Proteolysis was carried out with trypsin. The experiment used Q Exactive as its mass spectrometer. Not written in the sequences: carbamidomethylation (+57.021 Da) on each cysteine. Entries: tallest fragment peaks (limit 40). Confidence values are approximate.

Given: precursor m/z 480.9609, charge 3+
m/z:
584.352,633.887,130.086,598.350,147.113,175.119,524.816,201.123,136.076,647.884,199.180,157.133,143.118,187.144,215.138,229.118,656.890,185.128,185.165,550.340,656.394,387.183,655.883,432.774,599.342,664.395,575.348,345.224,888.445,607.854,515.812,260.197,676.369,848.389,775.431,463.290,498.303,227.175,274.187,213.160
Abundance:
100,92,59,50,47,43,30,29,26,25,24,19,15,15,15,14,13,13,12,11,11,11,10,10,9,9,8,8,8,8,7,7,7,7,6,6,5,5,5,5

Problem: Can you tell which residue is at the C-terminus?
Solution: Lysine, written K.

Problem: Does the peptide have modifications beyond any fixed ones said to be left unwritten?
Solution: No, there is none to report.

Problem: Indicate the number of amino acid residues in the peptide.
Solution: Length: 12 residues.

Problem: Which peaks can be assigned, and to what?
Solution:
147.11  y1 +K
550.34  y9++
607.85  y10++ +D
664.40  y11++ +I
227.18  b2 +LI
498.30  b4 +DR
432.77  b7++ +PLR
524.82  b9++ +PS
598.35  b10++ +F
647.88  b11++ +V
130.09  y1-NH3
599.34  y10-NH3++
655.88  y11-NH3++
515.81  b9-H2O++
199.18  a2

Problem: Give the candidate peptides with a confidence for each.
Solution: LIDRPLRPSFVK
How sure: 99%